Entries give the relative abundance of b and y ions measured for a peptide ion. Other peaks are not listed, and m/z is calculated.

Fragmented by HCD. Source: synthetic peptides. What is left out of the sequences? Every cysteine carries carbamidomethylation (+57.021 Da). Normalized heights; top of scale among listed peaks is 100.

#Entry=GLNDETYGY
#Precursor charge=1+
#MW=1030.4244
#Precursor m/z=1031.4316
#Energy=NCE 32
       Product m/z Relative intensity                ion
--------------------------------------------------------
          171.1128                 78                 b2
          182.0812                 23                 y1
          239.1026                 50                 y2
          285.1557                 62                 b3
          400.1827                100                 b4
          402.1660                 37                 y3
          503.2137                  8                 y4
          529.2253                 17                 b5
          630.2729                 23                 b6
          793.3363                  3                 b7
          850.3577                  1                 b8
END

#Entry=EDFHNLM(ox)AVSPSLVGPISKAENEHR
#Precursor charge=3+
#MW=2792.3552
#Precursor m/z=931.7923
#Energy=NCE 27
       Product m/z Relative intensity                ion
--------------------------------------------------------
          175.1190                 22                 y1
          312.1779                 32                 y2
          485.7387                 11               y8^2
          487.7055                  6               b8^2
          529.2042                 22                 b4
          555.2634                  8                 y4
          580.7557                 21              b10^2
          590.8071                 44              y10^2
          619.3178                 87              y11^2
          643.2471                 40                 b5
          668.8521                 29              y12^2
          684.3060                  8                 y5
          725.3940                  9              y13^2
          755.3431                 36                 y6
          756.3311                 28                 b6
          817.4365                 51              y15^2
          860.9525                 66              y16^2
          883.4380                 22                 y7
          903.3665                  9                 b7
          946.0052                 30              y18^2
          970.4701                 35                 y8
          974.4036                 14                 b8
         1019.5229                 45              y19^2
         1020.0170                 41              b19^2
         1073.4720                 42                 b9
         1076.0649                 31              y20^2
         1133.0864                 37              y21^2
         1160.5040                 22                b10
         1180.6069                 43                y10
         1237.6284                100                y11
         1310.1290                  7              b24^2
         1336.6968                 24                y12
         1344.5889                  8                b12
         1556.7413                 18                b14
         1633.8656                  8                y15
END

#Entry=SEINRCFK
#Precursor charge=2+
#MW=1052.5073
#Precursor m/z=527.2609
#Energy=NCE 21
       Product m/z Relative intensity                ion
--------------------------------------------------------
          147.1128                 32                 y1
          217.0819                 42                 b2
          294.1812                 10                 y2
          330.1660                  6                 b3
          362.6816                  6               y5^2
          380.6740                  4               b6^2
          419.2236                100               y6^2
          444.2089                  4                 b4
          454.2082                 12               b7^2
          454.2119                 12                 y3
          483.7449                 10               y7^2
          600.3100                  8                 b5
          610.3130                  5                 y4
          724.3559                 24                 y5
          760.3406                 18                 b6
          837.4399                 30                 y6
          907.4091                 39                 b7
END

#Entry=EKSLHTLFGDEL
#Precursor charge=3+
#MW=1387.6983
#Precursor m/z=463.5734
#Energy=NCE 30
       Product m/z Relative intensity                ion
--------------------------------------------------------
          132.1019                100                 y1
          258.1448                  3                 b2
          298.1635                  2               b5^2
          345.1768                  3                 b3
          348.6874                  3               b6^2
          405.2294                  5               b7^2
          478.7636                  6               b8^2
          507.2744                  6               b9^2
          564.7878                 28              b10^2
          595.3198                  9                 b5
          629.3091                  6              b11^2
          696.3675                  7                 b6
          809.4516                  8                 b7
          956.5200                  4                 b8
         1128.5684                 12                b10
END

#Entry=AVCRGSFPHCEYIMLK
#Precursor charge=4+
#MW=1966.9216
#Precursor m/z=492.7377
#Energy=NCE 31
       Product m/z Relative intensity                ion
--------------------------------------------------------
          147.1128                 47                 y1
          171.1128                 21                 b2
          260.1969                 17                 y2
          316.1527                  2               b6^2
          391.2374                 15                 y3
          504.3214                  2                 y4
          547.2621                  9               y8^2
          595.7885                 14               y9^2
          599.9460                100              y14^3
          632.9688                 39              y15^3
          651.2794                 12              b11^2
          667.3848                  7                 y5
          732.8110                  7              b12^2
          778.3665                  6                 b7
          796.4274                  4                 y6
          956.4580                 22                 y7
         1093.5168                  7                 y8
END

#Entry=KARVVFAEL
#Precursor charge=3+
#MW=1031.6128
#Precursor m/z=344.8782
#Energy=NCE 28
       Product m/z Relative intensity                ion
--------------------------------------------------------
          132.1019                100                 y1
          277.6923                 14               b5^2
          351.2265                 34               b6^2
          356.2405                  5                 b3
          386.7451                 56               b7^2
          451.2664                 10               b8^2
          455.3089                  9                 b4
          554.3773                 31                 b5
          701.4457                 43                 b6
          772.4828                 47                 b7
END